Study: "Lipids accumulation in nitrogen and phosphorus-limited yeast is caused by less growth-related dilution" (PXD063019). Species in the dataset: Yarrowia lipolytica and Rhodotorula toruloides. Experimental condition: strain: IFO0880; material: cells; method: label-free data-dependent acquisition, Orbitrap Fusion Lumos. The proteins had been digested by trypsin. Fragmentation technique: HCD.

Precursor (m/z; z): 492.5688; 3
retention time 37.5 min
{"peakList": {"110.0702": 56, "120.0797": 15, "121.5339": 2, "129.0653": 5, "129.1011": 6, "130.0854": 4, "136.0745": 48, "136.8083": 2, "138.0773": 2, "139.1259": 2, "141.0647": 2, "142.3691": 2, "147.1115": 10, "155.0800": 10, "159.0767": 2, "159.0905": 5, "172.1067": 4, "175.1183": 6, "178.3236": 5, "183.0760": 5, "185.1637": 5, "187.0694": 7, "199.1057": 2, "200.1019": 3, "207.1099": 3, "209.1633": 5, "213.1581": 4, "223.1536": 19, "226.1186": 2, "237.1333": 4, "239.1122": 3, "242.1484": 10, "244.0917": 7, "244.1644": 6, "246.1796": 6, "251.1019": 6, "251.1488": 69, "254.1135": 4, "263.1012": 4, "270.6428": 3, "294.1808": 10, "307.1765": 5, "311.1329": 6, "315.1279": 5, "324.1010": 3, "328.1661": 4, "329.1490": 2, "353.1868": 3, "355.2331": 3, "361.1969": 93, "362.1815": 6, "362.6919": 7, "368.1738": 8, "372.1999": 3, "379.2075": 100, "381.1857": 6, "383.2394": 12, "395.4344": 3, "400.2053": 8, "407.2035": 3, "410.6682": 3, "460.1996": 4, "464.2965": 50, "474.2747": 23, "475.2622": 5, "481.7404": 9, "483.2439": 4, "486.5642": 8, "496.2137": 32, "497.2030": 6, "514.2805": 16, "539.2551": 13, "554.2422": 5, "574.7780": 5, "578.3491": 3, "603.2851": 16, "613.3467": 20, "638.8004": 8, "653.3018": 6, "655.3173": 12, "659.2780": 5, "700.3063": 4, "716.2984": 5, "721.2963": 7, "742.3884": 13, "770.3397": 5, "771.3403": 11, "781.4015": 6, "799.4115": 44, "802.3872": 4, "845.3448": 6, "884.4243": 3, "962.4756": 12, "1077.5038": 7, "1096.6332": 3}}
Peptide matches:
1) QAAGADYGEVMHVK - 99%
Modified residues: none
Calculated mass: 1474.6875 Da
Cleavages seen: 12 of 13
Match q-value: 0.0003
Taxon: Rhodotorula toruloides
Neutral mass: 1474.685 Da
Order taken from the database: Q1-A2
Assignments:
147.11 y(1)
246.18 y(2)
383.24 y(3)
514.28 y(4)
613.35 y(5)
307.18 y(5)++
742.39 y(6)
799.41 y(7)
400.21 y(7)++
962.48 y(8)
481.74 y(8)++
1077.50 y(9)
539.26 y(9)++
574.78 y(10)++
603.29 y(11)++
638.80 y(12)++
200.10 b(2)
328.17 b(4)
129.10 y(1)-H2O
130.09 y(1)-NH3
362.69 y(6)-H2O++
781.40 y(7)-H2O
183.08 b(2)-NH3
254.11 b(3)-NH3
311.13 b(4)-NH3
381.19 b(5)-H2O
496.21 b(6)-H2O
497.20 b(6)-NH3
659.28 b(7)-H2O
716.30 b(8)-H2O
845.34 b(9)-H2O
172.11 a(2)
486.56 precursor-H2O+++
129.07 internal AG
159.08 internal AD-CO
187.07 internal AD
237.13 internal HV
244.09 internal GAD
315.13 internal AGAD
368.17 internal VMH
110.07 imm H
136.07 imm Y